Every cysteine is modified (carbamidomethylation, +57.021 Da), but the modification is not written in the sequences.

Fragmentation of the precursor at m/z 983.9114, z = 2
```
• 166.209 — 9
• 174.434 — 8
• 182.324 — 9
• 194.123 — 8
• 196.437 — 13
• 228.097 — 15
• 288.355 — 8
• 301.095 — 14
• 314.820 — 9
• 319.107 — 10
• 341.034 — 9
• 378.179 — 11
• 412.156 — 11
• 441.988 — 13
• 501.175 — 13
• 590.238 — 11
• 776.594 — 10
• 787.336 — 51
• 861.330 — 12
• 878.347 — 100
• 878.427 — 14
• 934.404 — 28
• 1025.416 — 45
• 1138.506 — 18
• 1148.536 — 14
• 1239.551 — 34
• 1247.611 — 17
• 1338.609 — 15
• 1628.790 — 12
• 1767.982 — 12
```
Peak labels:
| m/z | ion |
|---|---|
| 301.095 | b3-H2O |
| 319.107 | b3 |
| 378.179 | y3 |
| 412.156 | int(TM(+15.99)Y) |
| 501.175 | int(PCNE) |
| 878.347 | y7 |
| 1025.416 | y8 |
| 1138.506 | y9 |
| 1239.551 | y10 |
| 1338.609 | y11 |
Best match: GCTM(+15.99)YVTLFPCNECAK
Estimated confidence: 90%
Formula: C82H127N21O27S4; Theoretical neutral mass: 1965.8093 Da; Precursor mass error: -0.5 ppm; Intensity explained: 49%; Cleavages seen: 7 of 15; Stretches of unproven order: G1-T3, M4-Y5, P10-E13, C14-K16

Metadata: Species: Sparus aurata. Recorded for this sample: material: skin mucus; treatment: hypoxia. Peptides were produced with trypsin as the protease. Mass spectrometer used: Q Exactive.